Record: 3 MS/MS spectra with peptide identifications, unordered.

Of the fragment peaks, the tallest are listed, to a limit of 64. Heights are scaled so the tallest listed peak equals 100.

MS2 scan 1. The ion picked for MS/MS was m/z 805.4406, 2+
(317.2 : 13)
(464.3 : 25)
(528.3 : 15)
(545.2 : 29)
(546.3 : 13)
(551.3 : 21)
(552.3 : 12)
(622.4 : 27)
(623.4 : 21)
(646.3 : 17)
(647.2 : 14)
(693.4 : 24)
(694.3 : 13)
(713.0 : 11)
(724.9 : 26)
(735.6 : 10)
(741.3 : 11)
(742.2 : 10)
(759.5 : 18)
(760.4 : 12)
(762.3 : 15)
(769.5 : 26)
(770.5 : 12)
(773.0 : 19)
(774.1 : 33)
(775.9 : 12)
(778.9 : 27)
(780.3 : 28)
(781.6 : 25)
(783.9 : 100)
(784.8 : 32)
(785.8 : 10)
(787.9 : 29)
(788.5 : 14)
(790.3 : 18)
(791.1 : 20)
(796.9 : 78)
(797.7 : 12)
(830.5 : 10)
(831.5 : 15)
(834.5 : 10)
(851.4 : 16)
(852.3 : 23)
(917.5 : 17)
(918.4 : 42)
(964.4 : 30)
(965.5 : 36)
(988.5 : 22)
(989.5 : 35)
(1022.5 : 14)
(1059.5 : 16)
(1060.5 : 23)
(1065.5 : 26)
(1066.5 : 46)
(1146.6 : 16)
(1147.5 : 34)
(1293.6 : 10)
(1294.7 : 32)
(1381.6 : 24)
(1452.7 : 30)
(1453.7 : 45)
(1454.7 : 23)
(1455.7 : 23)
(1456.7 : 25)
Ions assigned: 545.2 y(5); 646.3 y(6); 759.5 y(7); 830.5 y(8); 917.5 y(9); 988.5 y(10); 1059.5 y(11); 1146.6 y(12); 1293.6 y(13); 317.2 b(1); 464.3 b(2); 551.3 b(3); 622.4 b(4); 693.4 b(5); 780.3 b(6); 851.4 b(7); 964.4 b(8); 1065.5 b(9); 528.3 y(5)-NH3; 762.3 b(6)-H2O; 546.3 y(5) iso1; 694.3 b(5) iso1
Leading candidate: (+229.16)-SFSAASAITPSVSR (0.99)
Matched intensity: 28%
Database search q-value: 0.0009
Protein: Keratin, type II cytoskeletal 5 (Krt5, Q922U2)
Location: 16-29
Residues the ladder does not order: P10-R14

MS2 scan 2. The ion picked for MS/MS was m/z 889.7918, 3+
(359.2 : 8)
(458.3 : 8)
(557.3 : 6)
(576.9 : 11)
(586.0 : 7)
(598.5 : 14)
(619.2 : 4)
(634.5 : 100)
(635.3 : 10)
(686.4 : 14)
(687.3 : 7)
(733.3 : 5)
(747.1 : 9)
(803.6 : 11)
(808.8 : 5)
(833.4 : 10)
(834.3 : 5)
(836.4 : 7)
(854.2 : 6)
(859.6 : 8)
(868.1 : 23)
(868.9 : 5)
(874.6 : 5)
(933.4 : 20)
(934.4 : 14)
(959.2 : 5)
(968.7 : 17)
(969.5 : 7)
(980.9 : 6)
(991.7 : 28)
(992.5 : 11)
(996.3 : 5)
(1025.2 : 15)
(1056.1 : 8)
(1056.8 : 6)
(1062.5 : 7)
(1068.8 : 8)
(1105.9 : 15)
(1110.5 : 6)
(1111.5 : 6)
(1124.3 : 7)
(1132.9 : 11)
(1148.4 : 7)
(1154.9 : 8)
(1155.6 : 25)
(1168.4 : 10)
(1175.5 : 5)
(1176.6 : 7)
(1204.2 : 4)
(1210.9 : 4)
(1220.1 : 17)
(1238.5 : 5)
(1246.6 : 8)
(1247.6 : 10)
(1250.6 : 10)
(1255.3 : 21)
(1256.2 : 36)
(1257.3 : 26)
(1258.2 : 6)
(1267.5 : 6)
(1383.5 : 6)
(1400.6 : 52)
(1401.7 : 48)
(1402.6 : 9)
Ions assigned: 619.2 y(6); 933.4 y(9); 1062.5 y(10); 1175.5 y(11); 1400.6 y(13); 836.4 y(15)(2+); 991.7 y(17)(2+); 1056.1 y(18)(2+); 1105.9 y(19)(2+); 1154.9 y(20)(2+); 359.2 b(1); 458.3 b(2); 557.3 b(3); 686.4 b(4); 833.4 b(5); 996.3 b(6); 576.9 b(7)(2+); 1267.5 b(8); 634.5 b(8)(2+); 747.1 b(10)(2+); 803.6 b(11)(2+); 868.1 b(12)(2+); 968.7 b(14)(2+); 1025.2 b(15)(2+); 1068.8 b(16)(2+); 1132.9 b(17)(2+); 1168.4 b(18)(2+); 1247.6 b(20)(2+); 1250.6 b(8)-NH3; 687.3 b(4) iso1; 834.3 b(5) iso1; 934.4 y(9) iso1; 1401.7 y(13) iso1
Leading candidate: (+229.16)-EVVEFYRDPQLESNLSQAASR (0.99)
Matched intensity: 64%
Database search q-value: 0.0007
Protein: Envoplakin (Evpl, Q9D952)
Location: 959-979
Residues the ladder does not order: P9-Q10, S13-N14, A19-S20

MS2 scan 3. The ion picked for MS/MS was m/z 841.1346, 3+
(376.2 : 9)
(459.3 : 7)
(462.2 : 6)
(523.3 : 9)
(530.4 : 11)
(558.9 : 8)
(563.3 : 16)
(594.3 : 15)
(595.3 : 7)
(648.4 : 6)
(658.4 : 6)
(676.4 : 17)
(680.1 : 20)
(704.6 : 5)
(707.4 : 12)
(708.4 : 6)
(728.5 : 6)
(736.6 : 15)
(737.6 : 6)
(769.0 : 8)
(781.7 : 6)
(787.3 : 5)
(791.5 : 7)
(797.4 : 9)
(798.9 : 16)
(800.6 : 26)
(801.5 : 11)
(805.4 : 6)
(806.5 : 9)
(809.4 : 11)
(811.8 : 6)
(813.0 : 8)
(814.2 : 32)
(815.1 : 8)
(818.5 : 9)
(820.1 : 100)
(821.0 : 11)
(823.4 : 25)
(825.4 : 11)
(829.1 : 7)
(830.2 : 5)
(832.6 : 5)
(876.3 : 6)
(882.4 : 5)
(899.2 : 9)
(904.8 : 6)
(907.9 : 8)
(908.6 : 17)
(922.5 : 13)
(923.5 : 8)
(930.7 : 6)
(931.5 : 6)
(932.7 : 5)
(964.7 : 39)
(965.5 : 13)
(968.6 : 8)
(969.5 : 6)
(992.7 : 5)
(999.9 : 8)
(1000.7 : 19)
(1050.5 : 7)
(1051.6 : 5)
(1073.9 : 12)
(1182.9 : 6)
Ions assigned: 376.2 y(1); 523.3 y(2); 594.3 y(3); 707.4 y(4); 922.5 y(6); 1050.5 y(7); 558.9 b(7)(2+); 680.1 b(9)(2+); 736.6 b(10)(2+); 800.6 b(11)(2+); 907.9 b(13)(2+); 964.7 b(14)(2+); 999.9 b(15)(2+); 1073.9 b(16)(2+); 818.5 y(5)-NH3; 595.3 y(3) iso1; 708.4 y(4) iso1; 923.5 y(6) iso1; 1051.6 y(7) iso1
Leading candidate: (+229.16)-RM(+15.99)VQNLEIELQSQLAM(+15.99)K(+229.16) (0.90)
Matched intensity: 32%
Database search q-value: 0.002
Protein: Keratin, type I cytoskeletal 12 (Krt12, Q64291)
Location: 343-359
Residues the ladder does not order: R1-E7, I8-E9, S12-Q13

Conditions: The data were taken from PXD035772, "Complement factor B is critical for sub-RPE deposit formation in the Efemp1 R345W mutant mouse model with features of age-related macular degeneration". The sample is from Mus musculus. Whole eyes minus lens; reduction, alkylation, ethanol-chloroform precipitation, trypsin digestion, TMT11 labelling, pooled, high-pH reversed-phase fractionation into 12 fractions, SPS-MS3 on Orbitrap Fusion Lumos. The sample was digested using trypsin. Instrument = Orbitrap Fusion Lumos; fragmentation = CID. Fragments were measured at unit resolution, so match them within 0.5 m/z.